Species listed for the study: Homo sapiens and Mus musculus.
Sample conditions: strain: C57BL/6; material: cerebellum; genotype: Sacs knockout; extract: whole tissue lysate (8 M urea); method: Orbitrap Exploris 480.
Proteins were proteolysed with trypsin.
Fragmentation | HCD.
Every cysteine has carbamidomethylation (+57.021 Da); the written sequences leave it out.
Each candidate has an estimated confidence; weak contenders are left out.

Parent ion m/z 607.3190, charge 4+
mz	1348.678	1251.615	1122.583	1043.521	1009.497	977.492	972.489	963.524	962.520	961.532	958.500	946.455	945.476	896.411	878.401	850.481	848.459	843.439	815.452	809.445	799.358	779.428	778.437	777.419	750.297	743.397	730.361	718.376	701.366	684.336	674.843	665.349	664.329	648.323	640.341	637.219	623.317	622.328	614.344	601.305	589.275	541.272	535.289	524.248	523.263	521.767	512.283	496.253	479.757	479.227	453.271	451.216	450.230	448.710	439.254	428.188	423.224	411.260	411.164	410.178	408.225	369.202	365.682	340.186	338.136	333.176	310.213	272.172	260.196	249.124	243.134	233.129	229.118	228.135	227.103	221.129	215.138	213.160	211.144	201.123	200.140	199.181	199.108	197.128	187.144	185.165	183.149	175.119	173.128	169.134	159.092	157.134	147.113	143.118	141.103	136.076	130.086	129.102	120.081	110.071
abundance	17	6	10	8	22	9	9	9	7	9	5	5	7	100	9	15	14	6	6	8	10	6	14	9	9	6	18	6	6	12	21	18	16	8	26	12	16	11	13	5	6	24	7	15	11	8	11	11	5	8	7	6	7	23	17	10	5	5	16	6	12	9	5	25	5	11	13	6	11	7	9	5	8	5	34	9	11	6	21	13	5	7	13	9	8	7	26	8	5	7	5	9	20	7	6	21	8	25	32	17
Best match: QQNGIVPIVEPEILPDGDHDLK (confidence 99%)
Chemical formula: C107H172N28O36; Explained intensity: 64%; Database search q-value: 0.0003; Observed mass: 2425.247 Da; Specificity: one end was not made by the enzyme; Residues the ladder does not order: Q1-G4, P7-I8, V9-E10, G17-D18, H19-D20
Peak annotations:
| m/z | ion |
|---|---|
| 110.07 | imm H |
| 129.10 | y1-H2O |
| 130.09 | y1-NH3 |
| 147.11 | y1 |
| 169.13 | internal VP-CO |
| 183.15 | internal PI-CO |
| 185.17 | internal IV-CO |
| 197.13 | internal VP |
| 199.11 | internal EP-CO |
| 201.12 | internal VE-CO |
| 211.14 | internal PI |
| 213.16 | internal IV |
| 215.14 | internal EI-CO |
| 227.10 | internal EP |
| 229.12 | internal VE |
| 243.13 | internal EI |
| 260.20 | y2 |
| 310.21 | internal IVP |
| 340.19 | internal PEI |
| 410.18 | b4-H2O |
| 411.16 | b4-NH3 |
| 428.19 | b4 |
| 439.25 | internal PIVE |
| 448.71 | y8²⁺ |
| 450.23 | y12³⁺ |
| 453.27 | internal PEIL |
| 496.25 | y9-H2O²⁺ |
| 512.28 | y4 |
| 523.26 | b5-H2O |
| 524.25 | b5-NH3 |
| 541.27 | b5 |
| 622.33 | b6-H2O |
| 623.32 | b6-NH3 |
| 637.22 | internal PDGDHD |
| 640.34 | b6 |
| 665.35 | internal PIVEPE |
| 674.84 | y12²⁺ |
| 684.34 | y6 |
| 730.36 | y13-H2O²⁺ |
| 799.36 | y7 |
| 850.48 | b8 |
| 878.40 | y8-H2O |
| 896.41 | y8 |
| 1009.50 | y9 |
| 1122.58 | y10 |
| 1251.62 | y11 |
| 1348.68 | y12 |